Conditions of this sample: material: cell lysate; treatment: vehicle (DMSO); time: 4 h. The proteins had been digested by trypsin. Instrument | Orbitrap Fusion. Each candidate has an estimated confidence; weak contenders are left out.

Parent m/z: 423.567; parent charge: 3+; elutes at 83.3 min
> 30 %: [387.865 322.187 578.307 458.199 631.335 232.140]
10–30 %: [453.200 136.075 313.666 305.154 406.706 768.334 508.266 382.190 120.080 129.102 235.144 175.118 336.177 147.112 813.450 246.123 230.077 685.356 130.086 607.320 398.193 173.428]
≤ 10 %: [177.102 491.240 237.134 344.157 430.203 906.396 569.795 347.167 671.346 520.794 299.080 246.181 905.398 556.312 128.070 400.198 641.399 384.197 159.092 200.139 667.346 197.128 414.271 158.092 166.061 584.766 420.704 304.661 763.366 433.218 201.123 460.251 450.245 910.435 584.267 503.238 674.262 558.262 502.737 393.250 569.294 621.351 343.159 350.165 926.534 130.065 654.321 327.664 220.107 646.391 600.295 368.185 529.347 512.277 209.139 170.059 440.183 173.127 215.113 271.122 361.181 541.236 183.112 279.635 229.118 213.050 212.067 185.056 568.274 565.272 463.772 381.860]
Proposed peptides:
* IDNLKEYFVK	0.99
Mods: none | Formula: C60H93N13O17 | Monoisotopic mass: 1267.6812 Da | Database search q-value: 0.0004 | Neutral mass: 1267.679 Da
Fragment annotation: {"120.080": "Imm-F", "129.102": "y1-H2O+", "130.086": "y1-NH3+", "136.075": "Imm-Y", "147.112": "y1+", "197.128": "y3++", "201.123": "a2+", "229.118": "b2+", "246.181": "y2+", "343.159": "b3+", "393.250": "y3+", "440.183": "int EYF", "463.772": "y7++", "512.277": "y8-NH3++", "520.794": "y8++", "556.312": "y4+", "568.274": "int KEYF", "569.795": "y9-NH3++", "578.307": "y9++", "667.346": "y5-H2O+", "685.356": "y5+", "813.450": "y6+", "926.534": "y7+"}